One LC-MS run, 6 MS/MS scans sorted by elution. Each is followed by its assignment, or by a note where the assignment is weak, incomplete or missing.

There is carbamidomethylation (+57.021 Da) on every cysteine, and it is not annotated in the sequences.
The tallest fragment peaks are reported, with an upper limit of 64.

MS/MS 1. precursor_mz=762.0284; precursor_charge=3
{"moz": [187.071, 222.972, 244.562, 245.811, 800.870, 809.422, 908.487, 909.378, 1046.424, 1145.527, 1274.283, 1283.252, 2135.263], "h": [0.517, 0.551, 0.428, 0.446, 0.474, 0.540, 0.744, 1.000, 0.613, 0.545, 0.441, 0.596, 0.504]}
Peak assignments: y9 909.378; y10 1046.424; y11 1145.527
Interpretation: AAGENEIIQNVVHGSDSEESAK 0.60
Measured neutral mass: 2283.063 Da

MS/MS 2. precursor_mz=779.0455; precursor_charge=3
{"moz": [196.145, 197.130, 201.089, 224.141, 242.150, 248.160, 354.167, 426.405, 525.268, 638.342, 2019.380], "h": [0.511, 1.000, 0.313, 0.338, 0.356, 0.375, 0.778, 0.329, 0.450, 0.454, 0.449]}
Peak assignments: b3-NH3 354.167; y5 638.342; y4 525.268; y2 248.160; b2 242.150; b2-H2O 224.141; internal-EA 201.089
Interpretation: QLEAYNAEHTDNPTILNYTK 0.60
Measured neutral mass: 2334.115 Da

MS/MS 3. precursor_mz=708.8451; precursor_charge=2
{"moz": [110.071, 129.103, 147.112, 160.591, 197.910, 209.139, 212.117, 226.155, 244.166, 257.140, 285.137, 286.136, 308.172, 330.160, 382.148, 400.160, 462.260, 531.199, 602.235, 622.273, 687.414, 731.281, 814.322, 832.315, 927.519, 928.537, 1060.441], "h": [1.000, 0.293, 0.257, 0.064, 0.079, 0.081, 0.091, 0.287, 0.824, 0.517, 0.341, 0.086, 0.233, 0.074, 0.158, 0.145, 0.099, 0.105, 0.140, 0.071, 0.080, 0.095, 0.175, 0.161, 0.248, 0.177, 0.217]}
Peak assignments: imm. H 110.071; y2 244.166; a2 257.140; b2 285.137; y1-H2O 129.103; y2-H2O 226.155; y1 147.112; b9 1060.441; b7-H2O 814.322; b7 832.315; b3-H2O 382.148; b3 400.160; b5 602.235; b4 531.199; b6 731.281
Interpretation: HFDMAETVELPK 0.99
Modifications: none
Formula: C63H97N15O20S
Monoisotopic mass: 1415.6755 Da
Intensity explained: 77%
Measured neutral mass: 1415.676 Da

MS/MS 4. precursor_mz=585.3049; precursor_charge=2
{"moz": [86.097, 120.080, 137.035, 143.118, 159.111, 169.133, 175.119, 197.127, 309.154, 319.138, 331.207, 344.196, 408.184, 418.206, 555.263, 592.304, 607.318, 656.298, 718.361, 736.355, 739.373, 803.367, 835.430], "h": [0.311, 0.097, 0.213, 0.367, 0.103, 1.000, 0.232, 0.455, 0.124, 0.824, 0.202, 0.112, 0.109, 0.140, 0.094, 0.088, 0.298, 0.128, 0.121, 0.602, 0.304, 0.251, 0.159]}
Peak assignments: a2 143.118; imm. L/I 86.097; y6-CH4SO 739.373; y6 803.367; y5 656.298; internal-PVF 344.196; y3 408.184; imm. F 120.080; y4 555.263
Interpretation: GIPVFTFM[Oxidation]NK 0.90
Modifications: oxidation on M8
Formula: C55H84N12O14S
Monoisotopic mass: 1168.5951 Da
Intensity explained: 28%
Measured neutral mass: 1168.595 Da

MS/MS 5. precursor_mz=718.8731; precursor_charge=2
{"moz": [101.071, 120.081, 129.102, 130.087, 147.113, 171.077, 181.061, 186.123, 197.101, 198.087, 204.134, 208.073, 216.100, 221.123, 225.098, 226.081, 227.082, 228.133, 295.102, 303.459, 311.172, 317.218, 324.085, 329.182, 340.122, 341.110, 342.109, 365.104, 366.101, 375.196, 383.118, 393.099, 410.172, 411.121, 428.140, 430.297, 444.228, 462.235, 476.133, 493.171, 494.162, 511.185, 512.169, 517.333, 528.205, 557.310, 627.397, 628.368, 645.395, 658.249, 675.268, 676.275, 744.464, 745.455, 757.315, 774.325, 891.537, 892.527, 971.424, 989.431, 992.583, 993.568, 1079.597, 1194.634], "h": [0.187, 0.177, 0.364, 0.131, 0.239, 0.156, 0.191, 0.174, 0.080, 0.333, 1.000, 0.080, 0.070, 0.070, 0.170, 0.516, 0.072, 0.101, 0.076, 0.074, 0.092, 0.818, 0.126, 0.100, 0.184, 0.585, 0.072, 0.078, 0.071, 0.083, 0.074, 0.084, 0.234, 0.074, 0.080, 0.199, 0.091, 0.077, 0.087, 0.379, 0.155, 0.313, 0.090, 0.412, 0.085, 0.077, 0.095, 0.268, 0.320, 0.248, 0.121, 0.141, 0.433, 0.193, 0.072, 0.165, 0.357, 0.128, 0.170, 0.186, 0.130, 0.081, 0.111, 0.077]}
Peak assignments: y2 204.134; y3 317.218; b3-NH3 341.110; b2-NH3 226.081; y7 744.464; y5 517.333; y1-H2O 129.102; y8 891.537; internal-QS-H2O 198.087; y6 645.395; y6-NH3 628.368; y1 147.113; y4 430.297; a1 101.071; b9-H2O 989.431; b3-H2O 340.122; imm. F 120.081; y2-H2O 186.123; b2-H2O 225.098; y1-NH3 130.087; y9 992.583; b6-H2O 675.268; y10 1079.597; internal-VQ 228.133; internal-QSI 329.182; internal-QSI-H2O 311.172; b5-H2O 528.205; b4-NH3 428.140; y11 1194.634; internal-FVQS 462.235; b2-NH3 M+1 227.082; internal-QS 216.100
Interpretation: QNDSTFVQSIIGK 0.99
Modifications: none
Formula: C62H101N17O22
Monoisotopic mass: 1435.7307 Da
Intensity explained: 67%
Measured neutral mass: 1435.732 Da

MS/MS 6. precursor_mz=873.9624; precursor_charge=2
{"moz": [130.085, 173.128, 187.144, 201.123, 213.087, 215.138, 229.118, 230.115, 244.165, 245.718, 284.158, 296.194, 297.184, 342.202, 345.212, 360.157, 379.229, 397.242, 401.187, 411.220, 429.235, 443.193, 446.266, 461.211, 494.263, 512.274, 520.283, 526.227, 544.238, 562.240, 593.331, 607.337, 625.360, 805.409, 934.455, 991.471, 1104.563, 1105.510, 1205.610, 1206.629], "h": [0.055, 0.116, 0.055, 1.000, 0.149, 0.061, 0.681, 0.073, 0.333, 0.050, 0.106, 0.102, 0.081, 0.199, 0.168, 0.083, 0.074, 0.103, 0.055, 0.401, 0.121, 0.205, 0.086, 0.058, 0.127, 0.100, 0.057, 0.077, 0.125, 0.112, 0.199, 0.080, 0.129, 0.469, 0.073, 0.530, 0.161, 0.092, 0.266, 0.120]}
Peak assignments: a2 201.123; b2 229.118; y9 991.471; y7 805.409; b4-H2O 411.220; y2 244.165; y11 1205.610; b3 342.202; y5 593.331; y3 345.212; y10 1104.563; internal-PD 213.087; b6-H2O 625.360; b4 429.235; y4 446.266; internal-PDF 360.157; y8 934.455; internal-LT 215.138; internal-LT-CO 187.144; y1-NH3 130.085
Interpretation: DILSLTLGEPDFTTPK 0.99
Modifications: none
Formula: C79H127N17O27
Monoisotopic mass: 1745.9087 Da
Intensity explained: 73%
Measured neutral mass: 1745.910 Da

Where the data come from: Species in the dataset: Streptococcus pneumoniae TIGR4 and Streptococcus pneumoniae D39. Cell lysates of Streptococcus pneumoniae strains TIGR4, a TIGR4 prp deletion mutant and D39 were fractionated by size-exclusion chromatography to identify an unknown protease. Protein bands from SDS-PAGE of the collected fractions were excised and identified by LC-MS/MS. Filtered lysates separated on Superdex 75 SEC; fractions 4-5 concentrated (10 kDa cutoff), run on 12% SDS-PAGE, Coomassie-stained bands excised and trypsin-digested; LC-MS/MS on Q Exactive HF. Conditions of this sample: strain: D39; genotype: wild type; material: cell lysate; extract: size-exclusion fractions 4-5, >10 kDa, SDS-PAGE band. Protease: trypsin. Which instrument? Q Exactive HF.